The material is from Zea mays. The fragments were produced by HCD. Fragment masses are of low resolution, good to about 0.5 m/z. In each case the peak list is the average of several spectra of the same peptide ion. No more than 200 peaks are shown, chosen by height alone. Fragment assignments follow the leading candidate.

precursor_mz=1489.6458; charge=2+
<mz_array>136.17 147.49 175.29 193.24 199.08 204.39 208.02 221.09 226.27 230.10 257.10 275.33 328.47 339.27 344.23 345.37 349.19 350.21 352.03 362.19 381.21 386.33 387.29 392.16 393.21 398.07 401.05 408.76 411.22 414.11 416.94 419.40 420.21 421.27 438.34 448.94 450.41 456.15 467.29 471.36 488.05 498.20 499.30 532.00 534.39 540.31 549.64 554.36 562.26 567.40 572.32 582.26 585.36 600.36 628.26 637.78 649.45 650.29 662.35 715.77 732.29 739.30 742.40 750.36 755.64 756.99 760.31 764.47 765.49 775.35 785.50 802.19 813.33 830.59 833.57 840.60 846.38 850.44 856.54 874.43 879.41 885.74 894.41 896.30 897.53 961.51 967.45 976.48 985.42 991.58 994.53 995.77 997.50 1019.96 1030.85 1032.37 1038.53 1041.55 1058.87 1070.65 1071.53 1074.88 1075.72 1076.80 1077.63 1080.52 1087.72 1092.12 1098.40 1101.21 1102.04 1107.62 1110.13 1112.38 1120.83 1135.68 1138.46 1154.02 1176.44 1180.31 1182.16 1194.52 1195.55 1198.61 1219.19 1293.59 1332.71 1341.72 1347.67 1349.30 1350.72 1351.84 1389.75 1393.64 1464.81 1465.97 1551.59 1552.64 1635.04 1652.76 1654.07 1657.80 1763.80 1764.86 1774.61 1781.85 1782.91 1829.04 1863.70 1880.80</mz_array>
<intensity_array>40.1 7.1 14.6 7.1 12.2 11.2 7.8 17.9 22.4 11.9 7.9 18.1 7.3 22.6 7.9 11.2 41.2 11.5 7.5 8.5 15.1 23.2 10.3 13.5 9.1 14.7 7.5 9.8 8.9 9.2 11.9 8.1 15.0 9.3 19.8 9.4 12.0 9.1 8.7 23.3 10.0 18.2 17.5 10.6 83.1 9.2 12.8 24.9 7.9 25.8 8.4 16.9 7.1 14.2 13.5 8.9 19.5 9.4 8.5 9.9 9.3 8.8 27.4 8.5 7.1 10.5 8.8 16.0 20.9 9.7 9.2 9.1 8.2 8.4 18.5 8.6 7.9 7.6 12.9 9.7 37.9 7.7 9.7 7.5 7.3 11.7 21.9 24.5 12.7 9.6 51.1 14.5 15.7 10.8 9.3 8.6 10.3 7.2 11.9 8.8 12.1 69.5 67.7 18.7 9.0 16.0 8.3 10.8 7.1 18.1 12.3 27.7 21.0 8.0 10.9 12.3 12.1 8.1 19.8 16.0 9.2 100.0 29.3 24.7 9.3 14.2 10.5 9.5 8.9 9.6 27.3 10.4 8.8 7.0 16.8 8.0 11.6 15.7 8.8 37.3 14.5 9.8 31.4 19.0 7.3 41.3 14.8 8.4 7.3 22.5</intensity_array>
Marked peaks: [(349.19, "y3 +TTK"), (420.21, "y4 +A"), (534.39, "y6 +GG"), (649.45, "y7 +D"), (764.47, "y8 +D"), (879.41, "y9 +D"), (994.53, "y10 +D"), (1107.62, "y11 +L"), (1194.52, "y12 +S"), (1293.59, "y13 +V"), (1350.72, "y14 +G"), (1464.81, "y15 +N"), (1551.59, "y16 +S"), (1652.76, "y17 +T"), (1781.85, "y18 +E"), (1880.80, "y19 +V"), (997.50, "y20 2+ +L"), (1110.13, "y22 2+ +PQ"), (221.09, "b2 +GY"), (600.36, "b5 +ESY"), (760.31, "b6 +C(cam)"), (985.42, "b8 +PQ"), (1098.40, "b9 +L"), (976.48, "y10-H2O"), (1863.70, "y19-NH3"), (582.26, "b5-H2O"), (742.40, "b6-H2O"), (967.45, "b8-H2O"), (1080.52, "b9-H2O"), (193.24, "a2"), (572.32, "a5"), (732.29, "a6"), (136.17, "imm(Y)"), (650.29, "y7 iso1"), (1195.55, "y12 iso1"), (1351.84, "y14 iso1"), (1465.97, "y15 iso1"), (1782.91, "y18 iso1")]
Leading candidate: GYESYC(cam)PQLVETSNGVSLDDDDGGATTK
Probability: 99%
PTMs: carbamidomethylation on C6
Molecular formula: C123H188N32O52S
Theoretical neutral mass: 2977.2771 Da
Matched intensity: 39%
Residues whose order the peaks leave open: G1-Y2, E3-Y5, P7-Q8, T26-K28